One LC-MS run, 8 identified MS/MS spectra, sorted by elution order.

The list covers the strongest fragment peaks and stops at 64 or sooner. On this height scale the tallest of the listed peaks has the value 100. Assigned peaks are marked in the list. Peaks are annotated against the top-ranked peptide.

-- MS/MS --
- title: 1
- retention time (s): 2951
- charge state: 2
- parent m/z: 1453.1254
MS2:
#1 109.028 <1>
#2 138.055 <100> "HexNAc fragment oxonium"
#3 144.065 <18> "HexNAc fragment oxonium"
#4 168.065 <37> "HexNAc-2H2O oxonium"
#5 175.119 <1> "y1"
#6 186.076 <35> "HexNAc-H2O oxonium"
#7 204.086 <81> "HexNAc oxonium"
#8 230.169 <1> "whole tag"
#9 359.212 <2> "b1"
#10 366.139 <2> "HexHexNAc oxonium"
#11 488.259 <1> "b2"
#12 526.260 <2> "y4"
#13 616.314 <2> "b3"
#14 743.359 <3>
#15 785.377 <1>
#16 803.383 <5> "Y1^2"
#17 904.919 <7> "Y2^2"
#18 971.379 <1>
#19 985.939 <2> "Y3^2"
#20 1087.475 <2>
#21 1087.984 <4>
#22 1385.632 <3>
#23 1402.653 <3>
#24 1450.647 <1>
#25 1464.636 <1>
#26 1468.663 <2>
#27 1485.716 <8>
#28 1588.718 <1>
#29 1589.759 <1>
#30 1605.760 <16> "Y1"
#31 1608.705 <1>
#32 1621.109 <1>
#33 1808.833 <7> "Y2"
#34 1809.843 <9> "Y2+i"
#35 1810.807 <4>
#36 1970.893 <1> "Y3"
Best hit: (tmt)-EEQFN(HexNAc5Hex3)STYR at M+1 (fairly confident)
Chemical formula: C116[13C]4H187N20[15N]O61; Calculated mass: 2903.2281 Da; Explained intensity: 89%; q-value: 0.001; Order not shown by the fragments: F4-N5, S6-Y8

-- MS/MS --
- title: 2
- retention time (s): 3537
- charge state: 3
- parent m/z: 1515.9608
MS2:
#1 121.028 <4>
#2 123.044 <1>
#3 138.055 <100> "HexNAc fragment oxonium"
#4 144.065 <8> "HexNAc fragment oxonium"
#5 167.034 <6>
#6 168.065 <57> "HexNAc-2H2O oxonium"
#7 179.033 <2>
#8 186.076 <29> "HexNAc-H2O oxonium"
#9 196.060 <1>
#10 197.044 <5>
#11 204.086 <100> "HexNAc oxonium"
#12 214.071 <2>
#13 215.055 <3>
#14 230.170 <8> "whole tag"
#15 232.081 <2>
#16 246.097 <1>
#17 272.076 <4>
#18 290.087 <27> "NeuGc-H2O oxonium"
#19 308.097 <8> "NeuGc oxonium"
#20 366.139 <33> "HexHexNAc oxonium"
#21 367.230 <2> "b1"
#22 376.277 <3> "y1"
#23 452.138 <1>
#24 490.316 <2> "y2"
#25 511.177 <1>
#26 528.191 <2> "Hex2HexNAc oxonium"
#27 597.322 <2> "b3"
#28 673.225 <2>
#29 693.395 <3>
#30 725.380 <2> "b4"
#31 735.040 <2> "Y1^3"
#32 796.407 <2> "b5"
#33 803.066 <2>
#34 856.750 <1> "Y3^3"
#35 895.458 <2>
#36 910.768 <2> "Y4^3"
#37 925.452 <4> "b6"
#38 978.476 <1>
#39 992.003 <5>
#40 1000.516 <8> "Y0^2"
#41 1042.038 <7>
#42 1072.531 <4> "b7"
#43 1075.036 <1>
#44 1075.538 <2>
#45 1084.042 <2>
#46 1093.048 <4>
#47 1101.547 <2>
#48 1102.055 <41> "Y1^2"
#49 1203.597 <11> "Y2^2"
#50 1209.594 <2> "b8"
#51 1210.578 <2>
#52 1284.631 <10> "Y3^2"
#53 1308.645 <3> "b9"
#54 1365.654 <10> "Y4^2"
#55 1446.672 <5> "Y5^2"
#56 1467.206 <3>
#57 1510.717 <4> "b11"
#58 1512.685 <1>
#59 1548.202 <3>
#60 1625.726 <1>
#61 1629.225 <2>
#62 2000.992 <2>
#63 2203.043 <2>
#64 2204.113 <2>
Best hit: (tmt)-HTEQAEFHVSDN(HexNAc4Hex5NeuGc3)K(tmt) at M+2 (fairly confident)
Chemical formula: C176[13C]8H289N29[15N]2O100; Calculated mass: 4542.8691 Da; Explained intensity: 85%; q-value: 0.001; Order not shown by the fragments: T2-E3, S10-D11

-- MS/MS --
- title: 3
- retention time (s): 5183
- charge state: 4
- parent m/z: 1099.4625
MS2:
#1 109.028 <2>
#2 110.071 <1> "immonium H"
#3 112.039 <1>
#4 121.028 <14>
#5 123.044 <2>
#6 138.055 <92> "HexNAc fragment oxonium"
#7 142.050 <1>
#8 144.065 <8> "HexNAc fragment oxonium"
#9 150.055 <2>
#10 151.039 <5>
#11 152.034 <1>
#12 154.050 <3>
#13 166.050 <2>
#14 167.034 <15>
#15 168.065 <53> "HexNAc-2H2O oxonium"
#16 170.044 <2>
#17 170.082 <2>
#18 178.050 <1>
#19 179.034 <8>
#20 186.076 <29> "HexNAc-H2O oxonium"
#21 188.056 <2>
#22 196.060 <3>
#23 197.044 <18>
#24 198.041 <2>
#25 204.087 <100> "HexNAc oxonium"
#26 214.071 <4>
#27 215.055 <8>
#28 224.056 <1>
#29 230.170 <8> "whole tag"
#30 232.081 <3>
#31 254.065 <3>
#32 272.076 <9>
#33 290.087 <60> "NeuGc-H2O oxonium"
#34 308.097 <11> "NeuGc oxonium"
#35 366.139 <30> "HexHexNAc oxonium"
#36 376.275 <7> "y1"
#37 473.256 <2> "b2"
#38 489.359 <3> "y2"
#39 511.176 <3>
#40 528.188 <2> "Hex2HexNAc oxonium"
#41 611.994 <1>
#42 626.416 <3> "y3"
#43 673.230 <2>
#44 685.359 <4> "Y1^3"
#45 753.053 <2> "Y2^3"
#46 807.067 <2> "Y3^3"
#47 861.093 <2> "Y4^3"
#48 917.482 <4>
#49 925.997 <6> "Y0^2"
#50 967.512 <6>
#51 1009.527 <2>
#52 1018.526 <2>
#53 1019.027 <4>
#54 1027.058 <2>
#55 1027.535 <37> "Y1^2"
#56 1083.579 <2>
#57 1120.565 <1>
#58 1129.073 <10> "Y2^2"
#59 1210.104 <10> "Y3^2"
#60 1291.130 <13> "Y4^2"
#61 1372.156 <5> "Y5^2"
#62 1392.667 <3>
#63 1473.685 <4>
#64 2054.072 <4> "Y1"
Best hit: (tmt)-NENFNFTEHLK(tmt) with an N-glycan of about 2544 Da, composition not settled (fairly confident)

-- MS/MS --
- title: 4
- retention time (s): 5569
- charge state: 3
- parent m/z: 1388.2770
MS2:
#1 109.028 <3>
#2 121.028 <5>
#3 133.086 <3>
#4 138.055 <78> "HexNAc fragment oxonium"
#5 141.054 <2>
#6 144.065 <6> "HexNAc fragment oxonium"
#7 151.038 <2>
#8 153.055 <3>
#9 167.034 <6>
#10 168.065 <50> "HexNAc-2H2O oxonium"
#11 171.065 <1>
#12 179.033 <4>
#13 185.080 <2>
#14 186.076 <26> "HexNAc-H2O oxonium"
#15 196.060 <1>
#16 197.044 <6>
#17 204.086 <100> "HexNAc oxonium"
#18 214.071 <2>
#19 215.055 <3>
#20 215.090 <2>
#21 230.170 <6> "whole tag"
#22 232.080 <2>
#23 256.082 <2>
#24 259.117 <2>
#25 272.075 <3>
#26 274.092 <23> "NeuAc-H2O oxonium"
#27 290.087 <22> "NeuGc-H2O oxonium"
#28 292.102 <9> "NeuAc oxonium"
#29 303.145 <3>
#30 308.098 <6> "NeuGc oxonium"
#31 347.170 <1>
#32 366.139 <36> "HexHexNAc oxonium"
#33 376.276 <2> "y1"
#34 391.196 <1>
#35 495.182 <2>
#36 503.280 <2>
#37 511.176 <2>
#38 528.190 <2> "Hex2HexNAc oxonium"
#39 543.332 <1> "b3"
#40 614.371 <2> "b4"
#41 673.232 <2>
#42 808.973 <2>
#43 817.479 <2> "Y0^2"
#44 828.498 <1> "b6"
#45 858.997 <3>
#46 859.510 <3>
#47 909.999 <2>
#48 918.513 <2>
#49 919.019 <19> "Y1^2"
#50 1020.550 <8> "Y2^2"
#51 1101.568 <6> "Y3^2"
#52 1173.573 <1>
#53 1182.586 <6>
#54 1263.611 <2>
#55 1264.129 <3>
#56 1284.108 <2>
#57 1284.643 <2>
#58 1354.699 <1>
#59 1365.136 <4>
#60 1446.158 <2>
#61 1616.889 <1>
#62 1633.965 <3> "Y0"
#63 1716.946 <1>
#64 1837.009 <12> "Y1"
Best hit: (tmt)-LAEALTTSQN(HexNAc4Hex5NeuAc1NeuGc2)K(tmt) at M+1 (fairly confident)
Chemical formula: C160[13C]8H279N23[15N]2O94; Calculated mass: 4160.8029 Da; Explained intensity: 80%; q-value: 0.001; Protein: Inter-alpha-trypsin inhibitor heavy chain H4 (ITIH4, Q3T052); Order not shown by the fragments: L1-E3, L5-T6, T7-N10

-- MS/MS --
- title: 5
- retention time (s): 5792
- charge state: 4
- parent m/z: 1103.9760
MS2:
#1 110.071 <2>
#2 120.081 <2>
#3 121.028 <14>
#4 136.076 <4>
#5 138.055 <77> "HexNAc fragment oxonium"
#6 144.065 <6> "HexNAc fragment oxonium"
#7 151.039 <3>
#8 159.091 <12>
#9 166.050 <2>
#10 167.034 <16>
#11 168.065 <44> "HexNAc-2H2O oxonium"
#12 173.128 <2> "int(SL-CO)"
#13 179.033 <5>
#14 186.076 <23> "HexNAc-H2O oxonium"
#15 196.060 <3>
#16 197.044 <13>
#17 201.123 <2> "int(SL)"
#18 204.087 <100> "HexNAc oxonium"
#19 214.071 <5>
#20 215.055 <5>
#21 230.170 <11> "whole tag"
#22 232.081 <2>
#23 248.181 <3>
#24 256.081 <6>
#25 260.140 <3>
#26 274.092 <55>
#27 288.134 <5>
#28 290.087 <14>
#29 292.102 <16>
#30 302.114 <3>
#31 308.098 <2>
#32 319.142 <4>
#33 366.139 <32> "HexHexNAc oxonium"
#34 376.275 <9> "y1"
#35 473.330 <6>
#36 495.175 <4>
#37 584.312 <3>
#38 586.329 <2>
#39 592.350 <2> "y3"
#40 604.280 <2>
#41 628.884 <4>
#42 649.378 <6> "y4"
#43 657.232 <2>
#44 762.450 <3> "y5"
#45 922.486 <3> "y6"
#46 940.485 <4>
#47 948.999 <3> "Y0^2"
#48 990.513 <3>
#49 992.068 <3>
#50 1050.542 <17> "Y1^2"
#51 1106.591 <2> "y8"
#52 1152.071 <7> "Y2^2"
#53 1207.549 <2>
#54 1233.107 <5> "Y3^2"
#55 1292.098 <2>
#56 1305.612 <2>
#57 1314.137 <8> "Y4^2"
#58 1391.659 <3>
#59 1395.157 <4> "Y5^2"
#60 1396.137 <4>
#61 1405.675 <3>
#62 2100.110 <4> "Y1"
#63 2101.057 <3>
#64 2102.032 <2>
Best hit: (tmt)-NSSLC(cam)ALC(cam)IGSEK(tmt) with an N-glycan of about 2515 Da, composition not settled, taking the precursor as the M+1 isotope peak (fairly confident)

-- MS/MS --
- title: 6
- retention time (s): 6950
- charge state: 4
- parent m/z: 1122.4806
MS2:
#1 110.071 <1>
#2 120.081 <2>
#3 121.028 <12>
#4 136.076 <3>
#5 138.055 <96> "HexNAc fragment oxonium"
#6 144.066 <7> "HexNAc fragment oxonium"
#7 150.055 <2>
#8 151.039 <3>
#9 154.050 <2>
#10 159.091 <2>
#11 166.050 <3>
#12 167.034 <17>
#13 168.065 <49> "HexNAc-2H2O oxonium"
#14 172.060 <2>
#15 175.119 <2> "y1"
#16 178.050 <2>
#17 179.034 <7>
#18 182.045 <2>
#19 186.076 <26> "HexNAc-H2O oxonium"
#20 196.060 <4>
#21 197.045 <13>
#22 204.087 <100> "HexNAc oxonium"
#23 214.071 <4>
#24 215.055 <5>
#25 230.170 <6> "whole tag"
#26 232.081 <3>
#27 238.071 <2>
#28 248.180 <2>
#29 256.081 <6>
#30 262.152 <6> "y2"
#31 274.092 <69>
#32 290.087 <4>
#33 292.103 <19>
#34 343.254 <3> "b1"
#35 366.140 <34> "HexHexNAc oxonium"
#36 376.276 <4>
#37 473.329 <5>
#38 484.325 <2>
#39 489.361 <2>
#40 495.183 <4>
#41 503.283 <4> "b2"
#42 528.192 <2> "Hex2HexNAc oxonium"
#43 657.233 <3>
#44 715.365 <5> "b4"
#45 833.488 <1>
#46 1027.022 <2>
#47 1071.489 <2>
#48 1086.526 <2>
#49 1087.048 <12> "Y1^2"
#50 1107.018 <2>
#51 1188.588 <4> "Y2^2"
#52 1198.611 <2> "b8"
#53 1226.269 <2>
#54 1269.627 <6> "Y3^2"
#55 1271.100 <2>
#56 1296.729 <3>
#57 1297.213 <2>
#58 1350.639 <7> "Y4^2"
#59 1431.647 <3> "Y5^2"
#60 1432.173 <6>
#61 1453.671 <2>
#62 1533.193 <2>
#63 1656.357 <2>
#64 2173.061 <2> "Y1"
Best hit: (tmt)-LC(cam)PDC(cam)PLLAPLNDSR plus an N-glycan near 2515 Da; its composition is open, taking the precursor as the M+2 isotope peak (fairly confident)

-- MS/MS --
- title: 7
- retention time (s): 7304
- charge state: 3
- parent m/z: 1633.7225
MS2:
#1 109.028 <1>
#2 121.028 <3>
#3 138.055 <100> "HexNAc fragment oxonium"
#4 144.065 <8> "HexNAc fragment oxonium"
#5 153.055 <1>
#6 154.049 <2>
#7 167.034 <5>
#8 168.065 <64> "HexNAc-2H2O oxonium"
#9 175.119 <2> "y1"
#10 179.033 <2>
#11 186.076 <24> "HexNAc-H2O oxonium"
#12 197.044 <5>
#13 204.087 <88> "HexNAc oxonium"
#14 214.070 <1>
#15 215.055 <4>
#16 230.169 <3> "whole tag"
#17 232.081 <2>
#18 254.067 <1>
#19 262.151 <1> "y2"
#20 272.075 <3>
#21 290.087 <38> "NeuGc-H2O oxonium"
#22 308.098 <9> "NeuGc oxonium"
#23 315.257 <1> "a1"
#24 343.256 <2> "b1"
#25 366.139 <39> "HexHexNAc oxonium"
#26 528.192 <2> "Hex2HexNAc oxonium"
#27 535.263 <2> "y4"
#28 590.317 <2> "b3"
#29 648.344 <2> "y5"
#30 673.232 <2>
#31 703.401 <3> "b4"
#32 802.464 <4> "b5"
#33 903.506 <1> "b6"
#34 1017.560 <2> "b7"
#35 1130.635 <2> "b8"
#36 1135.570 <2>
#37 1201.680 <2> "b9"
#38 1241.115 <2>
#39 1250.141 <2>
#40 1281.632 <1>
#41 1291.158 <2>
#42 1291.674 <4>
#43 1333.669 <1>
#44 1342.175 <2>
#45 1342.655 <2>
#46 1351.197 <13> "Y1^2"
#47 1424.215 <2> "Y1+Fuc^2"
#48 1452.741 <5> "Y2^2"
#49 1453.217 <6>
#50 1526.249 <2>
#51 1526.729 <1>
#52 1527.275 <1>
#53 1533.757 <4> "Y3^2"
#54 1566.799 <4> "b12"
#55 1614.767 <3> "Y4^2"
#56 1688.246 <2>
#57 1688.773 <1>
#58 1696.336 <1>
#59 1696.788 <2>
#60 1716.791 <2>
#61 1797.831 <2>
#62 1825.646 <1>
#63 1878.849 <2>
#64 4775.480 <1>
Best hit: (tmt)-LSC(cam)LVTNLASYDGLN(HexNAc4Hex7Fuc1NeuGc1)ISWSR at M+1 (fairly confident)
Chemical formula: C198[13C]4H326N33[15N]O102S; Calculated mass: 4897.1193 Da; Explained intensity: 85%; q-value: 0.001; Order not shown by the fragments: S2-C3, S10-D12, G13-N15, S17-W18

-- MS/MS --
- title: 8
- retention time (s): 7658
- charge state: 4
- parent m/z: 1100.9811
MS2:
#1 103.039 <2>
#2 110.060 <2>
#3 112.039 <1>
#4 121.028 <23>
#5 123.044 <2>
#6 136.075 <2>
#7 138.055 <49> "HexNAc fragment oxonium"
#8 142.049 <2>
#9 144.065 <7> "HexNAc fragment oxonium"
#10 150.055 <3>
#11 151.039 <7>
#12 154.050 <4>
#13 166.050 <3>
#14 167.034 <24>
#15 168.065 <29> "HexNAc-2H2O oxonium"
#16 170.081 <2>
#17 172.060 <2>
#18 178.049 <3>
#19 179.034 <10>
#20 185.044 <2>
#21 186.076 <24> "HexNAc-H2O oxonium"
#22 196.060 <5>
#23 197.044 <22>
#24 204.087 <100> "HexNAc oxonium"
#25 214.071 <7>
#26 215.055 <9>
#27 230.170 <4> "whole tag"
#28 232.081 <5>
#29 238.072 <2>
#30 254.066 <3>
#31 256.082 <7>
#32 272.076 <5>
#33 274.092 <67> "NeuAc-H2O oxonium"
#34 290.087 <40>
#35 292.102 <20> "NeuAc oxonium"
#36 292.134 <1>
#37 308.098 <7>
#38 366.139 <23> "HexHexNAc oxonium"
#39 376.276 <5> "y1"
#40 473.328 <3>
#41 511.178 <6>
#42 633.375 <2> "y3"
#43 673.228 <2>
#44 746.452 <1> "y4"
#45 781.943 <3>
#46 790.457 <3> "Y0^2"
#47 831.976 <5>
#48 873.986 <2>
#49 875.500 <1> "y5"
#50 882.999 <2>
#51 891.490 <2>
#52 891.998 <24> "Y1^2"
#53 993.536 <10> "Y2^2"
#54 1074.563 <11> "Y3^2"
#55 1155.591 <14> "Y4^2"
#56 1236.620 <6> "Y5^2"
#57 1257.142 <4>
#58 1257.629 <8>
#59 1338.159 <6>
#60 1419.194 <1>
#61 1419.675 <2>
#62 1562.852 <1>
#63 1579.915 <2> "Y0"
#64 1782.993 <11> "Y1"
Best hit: (tmt)-FNLTEIQEK(tmt) with an N-glycan of about 2821 Da, composition not settled (fairly confident)

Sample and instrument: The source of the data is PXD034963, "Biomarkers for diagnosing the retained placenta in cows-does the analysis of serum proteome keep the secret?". This sample is of Bos taurus origin. The study asked whether the serum proteome of dairy cows reveals biomarkers of retained placenta. Serum collected 12-24 h after calving from 9 cows with retained placenta and 6 with physiologic puerperium was compared by TMT-labelled LC-MS/MS, with each run holding five samples plus a pooled internal standard. The proteins had been digested by trypsin. Run on Q Exactive.